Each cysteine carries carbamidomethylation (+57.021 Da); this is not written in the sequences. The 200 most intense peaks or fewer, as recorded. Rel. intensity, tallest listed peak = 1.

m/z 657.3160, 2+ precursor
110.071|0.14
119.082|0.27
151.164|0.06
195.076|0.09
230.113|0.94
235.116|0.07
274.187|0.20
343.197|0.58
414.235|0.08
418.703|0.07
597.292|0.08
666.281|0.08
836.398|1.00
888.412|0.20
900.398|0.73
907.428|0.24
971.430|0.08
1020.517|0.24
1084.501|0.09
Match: TQLAPHSEQM(ox)R
How sure: 90%
Formula: C53H88N18O19S; Calculated monoisotopic mass: 1312.6194 Da; Precursor mass error: -1.5 ppm; Matched intensity: 77%; Cleavages seen: 4 of 10; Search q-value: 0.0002; Residues the ladder does not order: T1-Q2, P5-H6, S7-R11
Ions assigned:
110.07,H immonium
230.11,b2
235.12,int PH
343.20,b3
414.24,b4
666.28,y5
836.40,y7-CH4SO
900.40,y7
971.43,y8
1020.52,y9-CH4SO
1084.50,y9

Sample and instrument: Proteins were proteolysed with trypsin. The instrument used was Q Exactive Plus.